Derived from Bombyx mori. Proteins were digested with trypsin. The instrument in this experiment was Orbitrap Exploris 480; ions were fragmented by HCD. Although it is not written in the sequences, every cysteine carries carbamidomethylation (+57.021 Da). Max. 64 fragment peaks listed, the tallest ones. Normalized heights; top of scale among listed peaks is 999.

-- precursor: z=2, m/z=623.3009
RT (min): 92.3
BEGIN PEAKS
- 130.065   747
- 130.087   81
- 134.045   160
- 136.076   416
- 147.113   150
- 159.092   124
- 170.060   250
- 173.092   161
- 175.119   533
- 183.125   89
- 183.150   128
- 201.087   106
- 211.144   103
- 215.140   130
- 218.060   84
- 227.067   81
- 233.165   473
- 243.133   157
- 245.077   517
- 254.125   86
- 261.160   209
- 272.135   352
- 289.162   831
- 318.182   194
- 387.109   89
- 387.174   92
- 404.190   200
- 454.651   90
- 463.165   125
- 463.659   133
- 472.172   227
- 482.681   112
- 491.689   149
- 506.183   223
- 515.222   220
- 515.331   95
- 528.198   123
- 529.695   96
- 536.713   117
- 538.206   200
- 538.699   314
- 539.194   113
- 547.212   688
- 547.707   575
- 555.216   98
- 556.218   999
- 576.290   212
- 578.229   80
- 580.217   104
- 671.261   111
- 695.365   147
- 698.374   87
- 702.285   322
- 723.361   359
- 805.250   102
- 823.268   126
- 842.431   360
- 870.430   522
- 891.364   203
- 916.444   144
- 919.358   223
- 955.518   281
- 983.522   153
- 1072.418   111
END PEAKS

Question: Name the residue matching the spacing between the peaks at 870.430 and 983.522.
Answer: Taking the difference yields 113.092, in agreement with leucine or isoleucine (L/I), residue mass 113.084.

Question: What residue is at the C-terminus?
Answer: Residue: aspartate (D).

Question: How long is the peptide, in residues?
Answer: Peptide length = 10 residues.

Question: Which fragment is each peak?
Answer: 134.045 -> y1 | 576.290 -> b5 | 723.361 -> b6 | 870.430 -> b7 | 983.522 -> b8 | 245.077 -> y2-18 | 695.365 -> a6 | 842.431 -> a7 | 955.518 -> a8 | 136.076 -> imm. Y

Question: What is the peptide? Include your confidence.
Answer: {"RAGQYFFLED": "almost certain, 99%"}

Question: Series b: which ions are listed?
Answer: b5, b6, b7 and b8.

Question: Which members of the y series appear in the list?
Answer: y1.

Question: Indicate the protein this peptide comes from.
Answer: ATP-binding cassette sub-family E member 1 (692455, A0A8R2GBX1), residues 640 to 649; it is shared, with other genes numbering 1.